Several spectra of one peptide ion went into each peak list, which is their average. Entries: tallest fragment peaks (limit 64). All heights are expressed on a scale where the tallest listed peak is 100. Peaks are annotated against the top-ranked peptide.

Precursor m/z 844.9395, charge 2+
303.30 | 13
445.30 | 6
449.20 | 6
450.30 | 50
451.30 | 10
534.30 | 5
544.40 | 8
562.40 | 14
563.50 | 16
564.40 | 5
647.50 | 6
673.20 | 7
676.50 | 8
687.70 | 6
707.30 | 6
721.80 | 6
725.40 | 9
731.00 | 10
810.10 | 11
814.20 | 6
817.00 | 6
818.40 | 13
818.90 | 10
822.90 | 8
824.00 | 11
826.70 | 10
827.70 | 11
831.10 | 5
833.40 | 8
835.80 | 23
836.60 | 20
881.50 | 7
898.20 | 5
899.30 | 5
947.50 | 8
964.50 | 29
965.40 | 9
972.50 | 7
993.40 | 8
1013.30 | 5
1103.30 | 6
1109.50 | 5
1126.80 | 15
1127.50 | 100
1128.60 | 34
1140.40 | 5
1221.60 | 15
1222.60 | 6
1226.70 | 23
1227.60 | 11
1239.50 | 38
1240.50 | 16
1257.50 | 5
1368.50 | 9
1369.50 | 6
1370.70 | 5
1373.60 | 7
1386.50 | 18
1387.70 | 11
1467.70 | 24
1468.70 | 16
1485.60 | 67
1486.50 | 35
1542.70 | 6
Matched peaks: 303.30 y3, 450.30 y4, 563.50 y5, 676.50 y6, 964.50 y8, 1127.50 y9, 1226.70 y10, 1373.60 y11, 687.70 y11^2, 731.00 y12^2, 562.40 b5, 725.40 b6, 1013.30 b8, 1126.80 b9, 1239.50 b10, 1386.50 b11, 1485.60 b12, 1542.70 b13, 947.50 y8-NH3, 445.30 b4-H2O, 544.40 b5-H2O, 707.30 b6-H2O, 1109.50 b9-NH3, 1221.60 b10-H2O, 1467.70 b12-H2O, 534.30 a5, 835.80 precursor-H2O^2, 451.30 y4+i, 965.40 y8+i, 1128.60 y9+i, 1227.60 y10+i, 1240.50 b10+i, 1387.70 b11+i, 1486.50 b12+i
Match: LDSFVYQC[+57.0215]LLFVGK
Certainty: 0.99
Modified residues: carbamidomethylation on C8
Molecular formula: C80H121N17O21S
Calculated monoisotopic mass: 1687.8644 Da
Matched intensity: 73%
Bonds covered: 11 of 13
Protein: D-arabinono-1,4-lactone oxidase (alo1, Q9HDX8)
Residues: 262-275
Taxon: Schizosaccharomyces pombe
Order not fixed by the main ion series: L1-D2, Q7-C8

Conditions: The specimen is from Schizosaccharomyces pombe. Ions fragmented via CID. Low-resolution MS/MS; allow 0.5 m/z on fragment masses.